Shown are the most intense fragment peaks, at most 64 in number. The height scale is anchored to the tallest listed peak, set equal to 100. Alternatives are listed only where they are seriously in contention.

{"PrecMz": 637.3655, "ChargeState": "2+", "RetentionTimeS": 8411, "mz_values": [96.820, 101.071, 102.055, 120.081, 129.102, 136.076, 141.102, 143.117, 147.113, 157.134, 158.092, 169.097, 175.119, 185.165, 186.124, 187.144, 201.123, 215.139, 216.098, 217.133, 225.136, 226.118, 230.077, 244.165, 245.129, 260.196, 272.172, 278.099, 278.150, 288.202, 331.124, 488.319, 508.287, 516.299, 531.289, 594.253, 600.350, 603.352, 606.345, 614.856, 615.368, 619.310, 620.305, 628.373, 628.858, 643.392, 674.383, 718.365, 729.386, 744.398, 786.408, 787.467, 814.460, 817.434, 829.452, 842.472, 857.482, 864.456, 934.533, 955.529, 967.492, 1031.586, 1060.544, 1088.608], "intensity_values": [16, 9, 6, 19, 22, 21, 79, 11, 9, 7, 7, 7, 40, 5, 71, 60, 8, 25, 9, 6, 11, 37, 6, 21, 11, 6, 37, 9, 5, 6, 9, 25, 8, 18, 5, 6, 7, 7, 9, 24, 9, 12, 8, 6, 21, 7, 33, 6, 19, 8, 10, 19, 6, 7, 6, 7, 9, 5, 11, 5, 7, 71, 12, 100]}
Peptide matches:
1. [+57.0215]-KGPFIADSLLR	low
2. K[+57.0215]GPFIADSLLR	very low
Positional isomers that this scan does not fully resolve.
Marked peaks for the first candidate:
175.119,y(1)
288.202,y(2)
488.319,y(4)
674.383,y(6)
787.467,y(7)
934.533,y(8)
1031.586,y(9)
516.299,y(9)++
1088.608,y(10)
186.124,b(1)
600.350,b(5)
786.408,b(7)
158.092,y(1)-NH3
225.136,b(2)-H2O
226.118,b(2)-NH3
628.858,parent-NH3++
201.123,int. SL
217.133,int. PF-CO
245.129,int. PF
120.081,imm F

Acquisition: Sample details: organism: Synechococcus; treatment: uninfected. The protein sample was treated with trypsin for digestion. Spectra were acquired by HCD fragmentation; the instrument was Q Exactive.